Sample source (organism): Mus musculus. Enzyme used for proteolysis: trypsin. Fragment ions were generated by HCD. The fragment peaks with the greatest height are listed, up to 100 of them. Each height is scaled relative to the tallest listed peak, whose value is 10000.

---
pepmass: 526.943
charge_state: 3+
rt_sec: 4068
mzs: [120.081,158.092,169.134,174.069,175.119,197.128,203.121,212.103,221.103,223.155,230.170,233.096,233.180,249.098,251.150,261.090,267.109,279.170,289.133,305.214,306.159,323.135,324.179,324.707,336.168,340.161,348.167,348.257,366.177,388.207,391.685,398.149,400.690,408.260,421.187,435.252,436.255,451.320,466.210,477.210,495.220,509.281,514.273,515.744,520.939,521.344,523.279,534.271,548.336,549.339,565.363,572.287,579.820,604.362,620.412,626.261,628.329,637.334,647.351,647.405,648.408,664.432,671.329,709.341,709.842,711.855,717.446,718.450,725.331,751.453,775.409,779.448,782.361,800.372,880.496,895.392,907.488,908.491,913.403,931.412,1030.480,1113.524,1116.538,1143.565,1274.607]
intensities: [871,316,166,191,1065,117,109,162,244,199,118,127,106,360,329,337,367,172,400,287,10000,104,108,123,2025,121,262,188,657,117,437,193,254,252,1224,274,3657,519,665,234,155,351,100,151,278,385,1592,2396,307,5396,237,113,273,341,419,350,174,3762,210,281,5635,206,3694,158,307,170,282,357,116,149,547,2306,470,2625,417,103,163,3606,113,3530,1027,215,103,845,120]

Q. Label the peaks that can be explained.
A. 175.119 y1 +R, 306.159 y2 +M, 421.187 y3 +D, 534.271 y4 +L, 671.329 y5 +H, 336.168 y5²⁺, 800.372 y6 +E, 400.690 y6²⁺, 931.412 y7 +M, 466.210 y7²⁺, 1030.480 y8 +V, 515.744 y8²⁺, 1143.565 y9 +L, 572.287 y9²⁺, 436.255 b1 +(tmtpro)-M, 549.339 b2 +L, 648.408 b3 +V, 779.448 b4 +M, 908.491 b5 +E, 523.279 b6²⁺ +H, 579.820 b7²⁺ +L, 637.334 b8²⁺ +D, 158.092 y1-NH3, 289.133 y2-NH3, 782.361 y6-H2O, 391.685 y6-H2O²⁺, 913.403 y7-H2O, 514.273 b6-H2O²⁺, 628.329 b8-H2O²⁺, 408.260 a1, 521.344 a2, 620.412 a3, 751.453 a4, 880.496 a5, 520.939 prec-H2O³⁺, 223.155 internal HL-CO, 233.096 internal ME-CO, 249.098 internal EH-H2O, 251.150 internal HL, 261.090 internal ME, 267.109 internal EH, 366.177 internal HLD, 398.149 internal MEH, 495.220 internal EHLD, 305.214 intact tag

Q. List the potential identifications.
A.
1) (tmtpro)-MLVMEHLDMR	near certain, 99%

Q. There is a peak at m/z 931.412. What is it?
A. The signal at m/z 931.412 corresponds to y7, namely the last 7 residues (MEHLDMR), charge 1+.

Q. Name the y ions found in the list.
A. y1, y2, y3, y4, y5, y6, y7, y8 and y9.

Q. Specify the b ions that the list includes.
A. b1, b2, b3, b4, b5, b6, b7 and b8.

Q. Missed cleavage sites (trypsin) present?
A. There are none.